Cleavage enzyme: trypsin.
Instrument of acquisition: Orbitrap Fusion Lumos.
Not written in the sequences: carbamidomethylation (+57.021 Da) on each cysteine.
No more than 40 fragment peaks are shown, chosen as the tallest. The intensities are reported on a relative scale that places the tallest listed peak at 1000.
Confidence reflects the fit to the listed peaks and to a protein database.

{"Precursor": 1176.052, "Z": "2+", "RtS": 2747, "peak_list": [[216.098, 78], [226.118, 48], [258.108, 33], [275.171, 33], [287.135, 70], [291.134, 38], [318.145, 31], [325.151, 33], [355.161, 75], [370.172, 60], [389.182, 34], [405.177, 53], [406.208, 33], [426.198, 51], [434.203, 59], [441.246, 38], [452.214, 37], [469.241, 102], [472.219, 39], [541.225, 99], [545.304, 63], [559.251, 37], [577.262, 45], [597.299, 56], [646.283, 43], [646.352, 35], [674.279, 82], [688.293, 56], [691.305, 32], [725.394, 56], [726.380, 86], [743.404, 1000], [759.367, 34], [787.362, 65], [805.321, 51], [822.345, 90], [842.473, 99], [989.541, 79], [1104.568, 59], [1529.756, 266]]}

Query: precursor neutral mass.
Neutral mass = 2 × (m/z − 1.00728) = 2350.089 Da.

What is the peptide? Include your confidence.
1. SGAAFE(+14.02)NMPQEADFVPTGNVQK | 90%

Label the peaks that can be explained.
216.098 -> b3, 226.118 -> internal-PQ, 258.108 -> internal-E(+14.02)N, 275.171 -> y2, 287.135 -> b4, 291.134 -> internal-FE(+14.02), 355.161 -> internal-PQE, 370.172 -> internal-PTGN, 405.177 -> internal-FE(+14.02)N, 406.208 -> a5, 426.198 -> internal-PQEA, 434.203 -> b5, 469.241 -> internal-PTGNV, 541.225 -> internal-PQEAD, 545.304 -> y5, 559.251 -> b6-H2O, 577.262 -> b6, 597.299 -> internal-PTGNVQ, 646.352 -> y6, 674.279 -> b7-NH3, 688.293 -> internal-PQEADF, 691.305 -> b7, 725.394 -> y7-H2O, 726.380 -> y7-NH3, 743.404 -> y7, 805.321 -> b8-NH3, 822.345 -> b8, 842.473 -> y8, 989.541 -> y9, 1104.568 -> y10, 1529.756 -> y14